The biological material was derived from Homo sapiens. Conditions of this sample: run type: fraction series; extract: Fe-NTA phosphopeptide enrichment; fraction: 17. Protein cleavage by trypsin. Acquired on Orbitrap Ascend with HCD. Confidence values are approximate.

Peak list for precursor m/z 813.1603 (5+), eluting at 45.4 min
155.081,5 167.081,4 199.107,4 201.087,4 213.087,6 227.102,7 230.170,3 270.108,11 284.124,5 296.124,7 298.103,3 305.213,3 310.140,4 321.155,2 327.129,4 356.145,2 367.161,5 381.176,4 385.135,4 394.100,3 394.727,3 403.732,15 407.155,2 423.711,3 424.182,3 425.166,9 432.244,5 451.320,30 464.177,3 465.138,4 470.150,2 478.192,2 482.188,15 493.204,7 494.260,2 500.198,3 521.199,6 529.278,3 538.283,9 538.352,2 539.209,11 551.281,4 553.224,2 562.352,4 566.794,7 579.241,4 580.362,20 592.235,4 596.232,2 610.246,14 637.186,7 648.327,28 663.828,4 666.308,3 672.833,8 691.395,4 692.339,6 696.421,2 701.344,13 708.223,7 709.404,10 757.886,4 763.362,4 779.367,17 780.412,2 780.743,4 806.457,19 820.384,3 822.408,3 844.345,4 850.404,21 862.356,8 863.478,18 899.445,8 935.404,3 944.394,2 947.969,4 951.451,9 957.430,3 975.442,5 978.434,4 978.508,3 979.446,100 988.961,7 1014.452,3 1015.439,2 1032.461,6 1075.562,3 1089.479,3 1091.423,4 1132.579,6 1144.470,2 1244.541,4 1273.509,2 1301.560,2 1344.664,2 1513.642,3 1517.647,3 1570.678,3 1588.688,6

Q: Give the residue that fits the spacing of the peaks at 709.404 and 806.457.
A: The gap comes to 97.053. The residue that fits is proline (P), residue mass 97.053.

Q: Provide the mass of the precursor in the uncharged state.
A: (m/z − 1.00728) × 5 = 4060.765 Da.

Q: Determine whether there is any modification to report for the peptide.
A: Modified: yes (a TMTpro tag on the N-terminus, phosphorylation on S10 and a TMTpro tag on K36).

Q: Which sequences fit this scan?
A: [+304.2071]-GGGGDMAEPS[+79.9663]EAGDAPPDDGPPGELGPDGPDGPEEK[+304.2071] (prob. 0.99)

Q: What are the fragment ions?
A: 155.081 is int GP, 199.107 is int EP-CO, 201.087 is int AE, 213.087 is int PD, 227.102 is int EP, 270.108 is int DGP, 284.124 is int DAP, 305.213 is whole tag, 310.140 is int PPD, 327.129 is int GPDG, 356.145 is int PEE, 367.161 is int DGPP, 381.176 is int DAPP, 385.135 is int PDDG, 394.100 is int EPS[+79.9663], 394.727 is y4-H2O++, 403.732 is y4++, 425.166 is int PPDD, 432.244 is y5++, 451.320 is y1+, 465.138 is int AEPS[+79.9663], 482.188 is int PPDDG, 494.260 is int PPGEL, 529.278 is y7-H2O++, 538.283 is y7++, 539.209 is int PDGPDG, 551.281 is int PPGELG, 562.352 is y2-H2O+, 566.794 is y8++, 579.241 is int PPDDGP, 580.362 is y2+, 637.186 is int PS[+79.9663]EAGD, 648.327 is b5+, 663.828 is y10-H2O++, 672.833 is y10++, 691.395 is y3-H2O+, 692.339 is y11-H2O++, 701.344 is y11++, 709.404 is y3+, 757.886 is y12++, 779.367 is b6+, 806.457 is y4+, 822.408 is y13++, 850.404 is b7+, 863.478 is y5+, 899.445 is y15++, 947.969 is y16++, 951.451 is a8+, 978.508 is y6+, 979.446 is b8+, 1075.562 is y7+, 1132.579 is y8+, 1344.664 is y10+, 1517.647 is b14-H3PO4+, 1588.688 is b15-H3PO4+

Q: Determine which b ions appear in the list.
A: b5, b6, b7 and b8.

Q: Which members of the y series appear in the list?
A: y1, y2, y3, y4, y5, y6, y7, y8, y10, y11, y12, y13, y15 and y16.

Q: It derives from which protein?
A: U1 small nuclear ribonucleoprotein 70 kDa (SNRNP70, P08621), residues 311 to 346.

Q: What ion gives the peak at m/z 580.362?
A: At m/z 580.362 the ion is y2+, which denotes the last 2 residues (EK), charge 1+.